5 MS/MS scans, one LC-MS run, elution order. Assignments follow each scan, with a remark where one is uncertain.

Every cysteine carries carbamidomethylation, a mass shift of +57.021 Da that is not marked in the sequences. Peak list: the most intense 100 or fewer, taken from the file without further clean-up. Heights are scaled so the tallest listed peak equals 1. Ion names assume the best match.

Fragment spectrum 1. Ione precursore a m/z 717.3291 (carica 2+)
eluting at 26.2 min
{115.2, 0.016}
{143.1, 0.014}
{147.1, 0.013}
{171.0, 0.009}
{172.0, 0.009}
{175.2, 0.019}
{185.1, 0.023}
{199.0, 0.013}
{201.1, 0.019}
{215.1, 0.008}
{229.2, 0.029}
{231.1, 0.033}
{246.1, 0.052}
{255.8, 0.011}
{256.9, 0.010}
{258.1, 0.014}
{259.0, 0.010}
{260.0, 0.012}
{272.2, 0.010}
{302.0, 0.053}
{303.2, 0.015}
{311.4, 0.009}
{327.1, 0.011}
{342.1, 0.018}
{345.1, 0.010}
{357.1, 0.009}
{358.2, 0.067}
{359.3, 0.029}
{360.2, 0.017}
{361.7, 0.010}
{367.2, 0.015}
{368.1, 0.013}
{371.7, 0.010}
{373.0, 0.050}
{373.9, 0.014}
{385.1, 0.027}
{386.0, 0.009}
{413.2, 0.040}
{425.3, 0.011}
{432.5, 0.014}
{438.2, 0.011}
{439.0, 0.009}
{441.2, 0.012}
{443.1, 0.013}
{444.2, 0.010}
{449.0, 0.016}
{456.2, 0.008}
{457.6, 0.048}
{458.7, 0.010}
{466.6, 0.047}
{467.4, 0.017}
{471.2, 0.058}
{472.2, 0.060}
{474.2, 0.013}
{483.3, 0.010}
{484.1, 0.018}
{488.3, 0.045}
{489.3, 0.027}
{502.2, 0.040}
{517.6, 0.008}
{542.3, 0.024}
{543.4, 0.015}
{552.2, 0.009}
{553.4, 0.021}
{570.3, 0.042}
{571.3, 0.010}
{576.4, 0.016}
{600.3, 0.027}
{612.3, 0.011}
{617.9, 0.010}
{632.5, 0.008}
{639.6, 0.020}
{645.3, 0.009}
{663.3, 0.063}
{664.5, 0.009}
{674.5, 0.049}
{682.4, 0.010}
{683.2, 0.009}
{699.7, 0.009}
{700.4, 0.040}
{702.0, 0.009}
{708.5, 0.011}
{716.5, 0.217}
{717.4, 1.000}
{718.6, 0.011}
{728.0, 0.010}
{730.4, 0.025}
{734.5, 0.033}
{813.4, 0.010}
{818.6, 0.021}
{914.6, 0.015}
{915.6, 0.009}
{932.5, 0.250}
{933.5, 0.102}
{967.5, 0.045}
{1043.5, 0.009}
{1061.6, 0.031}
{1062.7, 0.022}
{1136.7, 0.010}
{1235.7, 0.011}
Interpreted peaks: 175.2: y1 | 576.4: y6 | 663.3: y7 | 734.5: y8 | 932.5: y10 | 1061.6: y11 | 231.1: b2 | 502.2: b5 | 700.4: b7 | 358.2: y3-NH3 | 645.3: y7-H2O | 1043.5: y11-H2O | 682.4: b7-H2O | 345.1: a4 | 474.2: a5 | 664.5: y7 13C | 933.5: y10 13C | 1062.7: y11 13C
Best candidate: N[Deamidated]DAAEPTASGSGTVR
Confidence in the match: strong
Explained intensity: 22%
Species: Methylorubrum extorquens
Neutral mass: 1432.644 Da

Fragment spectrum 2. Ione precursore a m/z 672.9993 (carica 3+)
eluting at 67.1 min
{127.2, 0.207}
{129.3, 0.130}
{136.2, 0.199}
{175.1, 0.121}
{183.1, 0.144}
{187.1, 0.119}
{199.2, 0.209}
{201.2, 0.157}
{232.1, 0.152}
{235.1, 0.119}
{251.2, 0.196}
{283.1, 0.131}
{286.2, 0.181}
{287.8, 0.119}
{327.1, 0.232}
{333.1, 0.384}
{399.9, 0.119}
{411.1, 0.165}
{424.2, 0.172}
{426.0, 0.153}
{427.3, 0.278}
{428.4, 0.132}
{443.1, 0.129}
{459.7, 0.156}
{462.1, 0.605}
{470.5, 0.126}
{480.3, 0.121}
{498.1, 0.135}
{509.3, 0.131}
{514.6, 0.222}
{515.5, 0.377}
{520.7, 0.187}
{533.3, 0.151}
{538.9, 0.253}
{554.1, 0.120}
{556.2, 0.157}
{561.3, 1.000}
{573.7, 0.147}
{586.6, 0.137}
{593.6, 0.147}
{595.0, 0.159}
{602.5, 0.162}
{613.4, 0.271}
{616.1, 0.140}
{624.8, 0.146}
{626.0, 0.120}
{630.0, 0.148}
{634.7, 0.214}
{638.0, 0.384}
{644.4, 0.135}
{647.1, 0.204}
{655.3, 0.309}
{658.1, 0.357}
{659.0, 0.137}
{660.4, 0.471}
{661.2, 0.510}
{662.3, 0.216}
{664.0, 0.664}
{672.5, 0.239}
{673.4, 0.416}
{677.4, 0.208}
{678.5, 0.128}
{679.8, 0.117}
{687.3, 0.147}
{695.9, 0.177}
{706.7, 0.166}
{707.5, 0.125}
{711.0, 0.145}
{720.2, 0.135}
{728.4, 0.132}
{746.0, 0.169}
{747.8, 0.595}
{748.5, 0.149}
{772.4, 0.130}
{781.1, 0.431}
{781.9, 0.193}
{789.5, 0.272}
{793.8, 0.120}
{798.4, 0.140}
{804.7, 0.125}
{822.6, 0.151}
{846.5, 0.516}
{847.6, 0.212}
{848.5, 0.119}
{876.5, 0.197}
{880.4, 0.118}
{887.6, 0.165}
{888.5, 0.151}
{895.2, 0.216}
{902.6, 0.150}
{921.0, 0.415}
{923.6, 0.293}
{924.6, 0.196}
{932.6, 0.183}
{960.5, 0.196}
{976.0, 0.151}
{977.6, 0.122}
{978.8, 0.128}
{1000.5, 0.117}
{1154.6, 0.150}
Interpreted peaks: 175.1: y1 | 232.1: y2 | 333.1: y3 | 462.1: y4 | 561.3: y5 | 660.4: y6 | 789.5: y7 | 846.5: y8 | 695.9: y12++ | 781.1: y14++ | 895.2: y16++ | 923.6: y17++ | 520.7: b9++ | 586.6: b10++ | 327.1: b3-NH3 | 201.2: a2 | 847.6: y8 13C
Best candidate: [Carbamyl]-KGDILGHEFMGEVVETGR
Confidence in the match: very weak
Neutral mass: 2015.976 Da

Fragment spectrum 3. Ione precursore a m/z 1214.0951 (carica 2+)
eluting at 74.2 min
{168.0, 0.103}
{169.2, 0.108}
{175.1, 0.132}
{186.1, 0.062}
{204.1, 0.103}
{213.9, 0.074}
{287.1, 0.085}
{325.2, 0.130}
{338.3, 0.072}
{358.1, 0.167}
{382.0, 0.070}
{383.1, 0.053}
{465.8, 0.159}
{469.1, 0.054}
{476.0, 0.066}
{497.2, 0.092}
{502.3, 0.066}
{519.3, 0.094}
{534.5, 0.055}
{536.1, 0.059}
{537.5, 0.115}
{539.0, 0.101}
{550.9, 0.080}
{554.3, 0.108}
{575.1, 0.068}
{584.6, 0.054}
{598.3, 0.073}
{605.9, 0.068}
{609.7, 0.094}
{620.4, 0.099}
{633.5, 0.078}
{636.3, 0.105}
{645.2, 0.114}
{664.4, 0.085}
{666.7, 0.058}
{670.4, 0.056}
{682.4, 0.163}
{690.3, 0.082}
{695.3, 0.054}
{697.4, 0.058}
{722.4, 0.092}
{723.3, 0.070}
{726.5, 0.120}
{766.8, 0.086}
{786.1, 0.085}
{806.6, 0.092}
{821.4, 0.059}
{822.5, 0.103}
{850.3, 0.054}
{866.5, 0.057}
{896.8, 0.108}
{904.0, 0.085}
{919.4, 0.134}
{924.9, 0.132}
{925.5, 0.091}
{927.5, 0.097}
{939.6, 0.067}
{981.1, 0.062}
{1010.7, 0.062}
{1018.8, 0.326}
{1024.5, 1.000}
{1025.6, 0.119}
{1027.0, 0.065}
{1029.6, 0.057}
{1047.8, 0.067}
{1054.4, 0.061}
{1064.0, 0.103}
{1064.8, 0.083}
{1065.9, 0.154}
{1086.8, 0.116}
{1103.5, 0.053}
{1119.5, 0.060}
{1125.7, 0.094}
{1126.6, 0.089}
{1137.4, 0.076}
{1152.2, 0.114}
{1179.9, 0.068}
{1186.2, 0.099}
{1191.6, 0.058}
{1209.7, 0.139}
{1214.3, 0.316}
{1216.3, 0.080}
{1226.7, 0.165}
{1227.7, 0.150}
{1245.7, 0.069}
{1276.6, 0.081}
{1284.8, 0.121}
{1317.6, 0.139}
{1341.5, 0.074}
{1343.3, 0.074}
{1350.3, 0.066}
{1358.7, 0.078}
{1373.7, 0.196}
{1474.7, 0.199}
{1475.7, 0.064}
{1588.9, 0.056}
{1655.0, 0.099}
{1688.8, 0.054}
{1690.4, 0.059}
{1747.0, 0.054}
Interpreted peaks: 175.1: y1 | 338.3: y2 | 726.5: y6 | 927.5: y9 | 1024.5: y10 | 1125.7: y11 | 1226.7: y12 | 1373.7: y13 | 1474.7: y14 | 1688.8: y16 | 1064.0: y21++ | 358.1: b4 | 554.3: b6 | 682.4: b7 | 1209.7: y12-NH3 | 664.4: b7-H2O | 722.4: b8-NH3 | 822.5: b9-H2O | 925.5: a10 | 1025.6: y10 13C | 1227.7: y12 13C | 1475.7: y14 13C
Best candidate: N[Deamidated]GQGPVQGTITFTTPGGSTSSLYR
Confidence in the match: strong
Explained intensity: 34%
Neutral mass: 2426.176 Da

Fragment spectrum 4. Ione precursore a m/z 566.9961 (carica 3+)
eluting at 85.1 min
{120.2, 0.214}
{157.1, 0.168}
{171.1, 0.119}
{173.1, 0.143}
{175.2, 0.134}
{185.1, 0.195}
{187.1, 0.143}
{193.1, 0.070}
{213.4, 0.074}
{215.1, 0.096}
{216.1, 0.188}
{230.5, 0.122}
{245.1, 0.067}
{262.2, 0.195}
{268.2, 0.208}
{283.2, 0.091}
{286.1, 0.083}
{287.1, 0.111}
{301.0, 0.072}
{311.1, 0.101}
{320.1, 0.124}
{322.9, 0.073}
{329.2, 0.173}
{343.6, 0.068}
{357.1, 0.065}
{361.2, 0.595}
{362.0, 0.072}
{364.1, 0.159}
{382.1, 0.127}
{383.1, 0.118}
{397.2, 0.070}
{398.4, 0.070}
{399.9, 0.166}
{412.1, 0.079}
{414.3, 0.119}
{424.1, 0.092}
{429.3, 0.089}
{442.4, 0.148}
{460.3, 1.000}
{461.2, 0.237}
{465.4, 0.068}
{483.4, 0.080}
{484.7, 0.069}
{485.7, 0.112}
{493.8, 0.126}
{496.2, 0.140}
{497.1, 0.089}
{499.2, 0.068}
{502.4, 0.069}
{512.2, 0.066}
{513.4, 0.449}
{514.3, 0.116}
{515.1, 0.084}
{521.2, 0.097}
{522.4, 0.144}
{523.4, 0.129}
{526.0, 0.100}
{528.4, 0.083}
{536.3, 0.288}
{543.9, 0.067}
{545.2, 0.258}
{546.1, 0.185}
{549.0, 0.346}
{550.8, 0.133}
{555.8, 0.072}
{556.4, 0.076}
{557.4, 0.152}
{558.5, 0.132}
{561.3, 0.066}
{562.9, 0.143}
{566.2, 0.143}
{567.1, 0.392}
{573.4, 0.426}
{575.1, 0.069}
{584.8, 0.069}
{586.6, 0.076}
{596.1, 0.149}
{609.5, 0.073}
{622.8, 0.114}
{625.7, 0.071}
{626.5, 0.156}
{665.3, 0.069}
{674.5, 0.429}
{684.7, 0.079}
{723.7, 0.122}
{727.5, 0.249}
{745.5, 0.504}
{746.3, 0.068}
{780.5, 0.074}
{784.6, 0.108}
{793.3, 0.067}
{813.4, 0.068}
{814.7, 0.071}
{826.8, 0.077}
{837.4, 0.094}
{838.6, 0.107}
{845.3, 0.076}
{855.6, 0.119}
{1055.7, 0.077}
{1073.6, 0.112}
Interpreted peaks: 175.2: y1 | 262.2: y2 | 361.2: y3 | 460.3: y4 | 573.4: y5 | 674.5: y6 | 745.5: y7 | 1073.6: y11 | 814.7: y16++ | 185.1: b2 | 286.1: b3 | 626.5: b6 | 399.9: b8++ | 855.6: b9 | 245.1: y2-NH3 | 556.4: y5-NH3 | 727.5: y7-H2O | 268.2: b3-H2O | 496.2: b5-NH3 | 609.5: b6-NH3 | 780.5: b8-H2O | 157.1: a2 or y1-H2O | 442.4: y4-H2O or y9-H2O++ | 513.4: b5 or b11++ | 362.0: y3 13C | 461.2: y4 13C | 746.3: y7 13C
Best candidate: ALTNLIGN[Deamidated]GVATIVVSR
Confidence in the match: strong
Explained intensity: 43%
Neutral mass: 1697.966 Da

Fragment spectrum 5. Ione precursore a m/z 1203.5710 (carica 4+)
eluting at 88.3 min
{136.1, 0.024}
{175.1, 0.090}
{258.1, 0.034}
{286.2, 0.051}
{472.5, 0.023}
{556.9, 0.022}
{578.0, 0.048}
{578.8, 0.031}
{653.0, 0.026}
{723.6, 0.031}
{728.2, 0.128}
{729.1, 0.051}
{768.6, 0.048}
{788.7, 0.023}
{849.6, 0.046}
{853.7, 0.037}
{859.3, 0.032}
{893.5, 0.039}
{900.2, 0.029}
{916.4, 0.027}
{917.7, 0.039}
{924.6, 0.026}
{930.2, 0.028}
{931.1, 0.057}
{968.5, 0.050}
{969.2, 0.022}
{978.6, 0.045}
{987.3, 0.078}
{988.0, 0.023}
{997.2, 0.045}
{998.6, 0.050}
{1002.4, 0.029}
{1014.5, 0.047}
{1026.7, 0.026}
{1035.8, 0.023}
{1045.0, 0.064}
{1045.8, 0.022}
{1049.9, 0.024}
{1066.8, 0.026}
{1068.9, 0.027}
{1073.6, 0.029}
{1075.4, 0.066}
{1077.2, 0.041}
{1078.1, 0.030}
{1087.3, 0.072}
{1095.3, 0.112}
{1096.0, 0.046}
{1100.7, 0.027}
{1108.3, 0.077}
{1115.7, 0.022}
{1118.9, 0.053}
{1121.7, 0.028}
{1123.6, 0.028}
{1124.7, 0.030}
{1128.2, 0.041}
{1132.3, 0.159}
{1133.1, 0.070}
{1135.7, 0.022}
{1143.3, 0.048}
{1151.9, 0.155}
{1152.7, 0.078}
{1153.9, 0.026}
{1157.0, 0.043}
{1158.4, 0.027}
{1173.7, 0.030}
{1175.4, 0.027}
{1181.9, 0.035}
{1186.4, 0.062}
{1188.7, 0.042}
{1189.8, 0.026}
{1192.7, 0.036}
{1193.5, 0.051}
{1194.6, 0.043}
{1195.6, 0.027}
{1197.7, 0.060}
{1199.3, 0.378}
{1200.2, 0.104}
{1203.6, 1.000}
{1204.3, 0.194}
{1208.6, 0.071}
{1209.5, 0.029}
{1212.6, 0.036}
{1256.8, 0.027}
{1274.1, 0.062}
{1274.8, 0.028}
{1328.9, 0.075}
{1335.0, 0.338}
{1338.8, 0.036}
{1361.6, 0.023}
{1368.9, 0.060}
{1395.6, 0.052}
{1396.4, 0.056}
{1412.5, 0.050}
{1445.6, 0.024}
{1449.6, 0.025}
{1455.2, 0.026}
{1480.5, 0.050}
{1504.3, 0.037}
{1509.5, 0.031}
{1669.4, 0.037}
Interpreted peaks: 175.1: y1 | 998.6: y8 | 578.0: y9++ | 728.2: y12++ | 1095.3: y18++ | 1151.9: y19++ | 1208.6: y20++ | 1274.1: y21++ | 849.6: y21+++ | 1395.6: y23++ | 968.5: y24+++ | 1480.5: y25++ | 286.2: b2 | 1158.4: b9 | 1361.6: b22++ | 258.1: a2 | 1445.6: a11 | 1132.3: b18++ or b28-H2O+++ | 136.1: imm(Y)
Best candidate: WVYQMTPHDEWDFDGINEMILTDQKFDGKDRPLLTHFDR at M+2
Confidence in the match: weak
Lower-ranked matches: WVYQMTPHDEWDFDGINEMILTDQ[Deamidated]KFDGKDRPLLTHFDR at M+1 (weak)
The extra dalton could be deamidation or an isotope peak.
Neutral mass: 4810.255 Da (M+2 peak)

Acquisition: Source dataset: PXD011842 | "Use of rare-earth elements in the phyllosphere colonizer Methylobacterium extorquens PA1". Taxon: Methylorubrum extorquens PA1. Recorded for this sample: strain: PA1; material: bacterial cells; setting: in planta (Arabidopsis thaliana phyllosphere). Digestion: trypsin. The measurements used Orbitrap Fusion as the mass spectrometer and HCD for fragmentation. MS2 resolution: low (0.5 m/z tolerance).